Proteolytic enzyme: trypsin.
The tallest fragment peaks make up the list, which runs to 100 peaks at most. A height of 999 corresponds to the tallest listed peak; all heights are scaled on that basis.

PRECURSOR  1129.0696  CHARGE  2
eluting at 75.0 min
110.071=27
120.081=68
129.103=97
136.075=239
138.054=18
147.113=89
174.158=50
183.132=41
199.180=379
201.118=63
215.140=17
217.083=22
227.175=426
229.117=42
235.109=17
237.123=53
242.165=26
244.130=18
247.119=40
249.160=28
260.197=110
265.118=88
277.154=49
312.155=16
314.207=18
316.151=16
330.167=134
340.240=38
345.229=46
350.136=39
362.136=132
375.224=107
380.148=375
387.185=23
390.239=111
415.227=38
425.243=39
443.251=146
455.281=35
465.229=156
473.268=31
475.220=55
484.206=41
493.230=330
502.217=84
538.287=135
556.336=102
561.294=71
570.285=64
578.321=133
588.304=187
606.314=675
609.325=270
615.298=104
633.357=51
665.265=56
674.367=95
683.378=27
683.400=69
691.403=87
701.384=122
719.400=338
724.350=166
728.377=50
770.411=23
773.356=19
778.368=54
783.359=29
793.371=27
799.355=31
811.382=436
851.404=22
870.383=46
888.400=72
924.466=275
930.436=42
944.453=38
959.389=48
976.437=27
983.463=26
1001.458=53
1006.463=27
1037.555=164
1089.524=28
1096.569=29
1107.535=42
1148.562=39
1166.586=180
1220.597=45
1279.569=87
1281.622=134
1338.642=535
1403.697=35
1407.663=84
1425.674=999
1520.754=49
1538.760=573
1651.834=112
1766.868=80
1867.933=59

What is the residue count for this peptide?
Residues: 20.

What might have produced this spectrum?
IIYTDIISGDELLSDAYDLK (90%)

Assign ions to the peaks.
m/z 147.113: y1
m/z 260.197: y2
m/z 375.224: y3
m/z 538.287: y4
m/z 609.325: y5
m/z 724.350: y6
m/z 811.382: y7
m/z 924.466: y8
m/z 1037.555: y9
m/z 1166.586: y10
m/z 1281.622: y11
m/z 1338.642: y12
m/z 1425.674: y13
m/z 1538.760: y14
m/z 1651.834: y15
m/z 1766.868: y16
m/z 1867.933: y17
m/z 227.175: b2
m/z 390.239: b3
m/z 606.314: b5
m/z 719.400: b6
m/z 1220.597: b11
m/z 129.103: y1-H2O
m/z 793.371: y7-H2O
m/z 1407.663: y13-H2O
m/z 1520.754: y14-H2O
m/z 588.304: b5-H2O
m/z 701.384: b6-H2O
m/z 199.180: a2
m/z 578.321: a5
m/z 691.403: a6
m/z 217.083: internal TD
m/z 229.117: internal DI
m/z 235.109: internal AY
m/z 237.123: internal YT-CO
m/z 249.160: internal IY-CO
m/z 265.118: internal YT
m/z 277.154: internal IY
m/z 312.155: internal TDI-H2O
m/z 314.207: internal IIS
m/z 316.151: internal LSD
m/z 330.167: internal TDI
m/z 350.136: internal DAY
m/z 362.136: internal YTD-H2O
m/z 380.148: internal YTD
m/z 387.185: internal LSDA
m/z 443.251: internal TDII
m/z 493.230: internal IYTD
m/z 136.075: imm Y

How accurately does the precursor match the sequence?
The mass error is -7.4 ppm, as the calculated m/z is 1129.0779.